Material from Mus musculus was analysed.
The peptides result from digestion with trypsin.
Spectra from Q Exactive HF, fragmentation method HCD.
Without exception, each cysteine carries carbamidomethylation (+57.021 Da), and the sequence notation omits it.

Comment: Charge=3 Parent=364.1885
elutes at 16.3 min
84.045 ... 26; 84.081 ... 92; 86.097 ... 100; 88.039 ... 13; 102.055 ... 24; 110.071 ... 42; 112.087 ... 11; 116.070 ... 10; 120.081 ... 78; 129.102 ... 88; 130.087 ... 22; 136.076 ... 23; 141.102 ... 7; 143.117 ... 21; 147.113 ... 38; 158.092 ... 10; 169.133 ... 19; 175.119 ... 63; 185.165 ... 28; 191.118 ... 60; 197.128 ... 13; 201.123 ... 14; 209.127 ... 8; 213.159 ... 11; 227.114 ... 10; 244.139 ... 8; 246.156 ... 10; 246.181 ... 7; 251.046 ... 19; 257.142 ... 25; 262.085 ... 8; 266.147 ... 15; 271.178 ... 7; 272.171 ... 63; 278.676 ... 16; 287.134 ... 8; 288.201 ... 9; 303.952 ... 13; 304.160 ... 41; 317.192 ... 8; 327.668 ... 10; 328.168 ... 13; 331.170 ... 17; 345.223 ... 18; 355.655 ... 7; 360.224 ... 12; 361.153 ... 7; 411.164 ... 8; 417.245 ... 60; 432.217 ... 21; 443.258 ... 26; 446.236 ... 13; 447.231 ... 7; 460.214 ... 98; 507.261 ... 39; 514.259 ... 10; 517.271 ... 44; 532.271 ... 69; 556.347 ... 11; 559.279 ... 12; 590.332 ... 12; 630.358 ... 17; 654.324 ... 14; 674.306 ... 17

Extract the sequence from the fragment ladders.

A precursor at m/z 364.1885 with charge 3+ means a neutral mass of 1089.544 Da.

Start at 19.018 (water plus a proton) and follow the y series from the C-terminus:
y1 175.119: +156.101 = R
y2 304.160: +129.041 = E
y3 417.245: +113.085 = L/I
y4 532.271: +115.026 = D
From the last y ion to the intact peptide (MH+): 558.28 = a gap, left open

From a start of one proton (1.007), the b ions read from the N-terminal end:
b2 244.139: +243.132 = a gap that could be D + K, or R + S
b3 331.170: +87.031 = S
b4 460.214: +129.044 = E
b5 559.279: +99.065 = V
b6 674.306: +115.027 = D
Difference between MH+ less water and the last b ion: 398.23 = a gap, left open

From these steps alone: [gap 243.132]SEVDLER. Read L as L or I.

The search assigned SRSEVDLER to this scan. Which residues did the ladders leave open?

243.132 = SR (calculated 243.133)
Whole peptide: calculated 1089.541 Da, measured 1089.544.

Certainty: 99%
Ion assignments: 175.119 -> y_1, 304.160 -> y_2, 417.245 -> y_3, 209.127 -> y_3 2+, 532.271 -> y_4, 244.139 -> b_2, 331.170 -> b_3, 460.214 -> b_4, 559.279 -> b_5, 674.306 -> b_6, 158.092 -> y_1-NH3, 287.134 -> y_2-NH3, 514.259 -> y_4-H2O, 227.114 -> b_2-NH3, 432.217 -> a_4, 84.045 -> imm(E-H2O), 86.097 -> imm(L/I), 88.039 -> imm(D), 102.055 -> imm(E), 112.087 -> imm(R-NH3)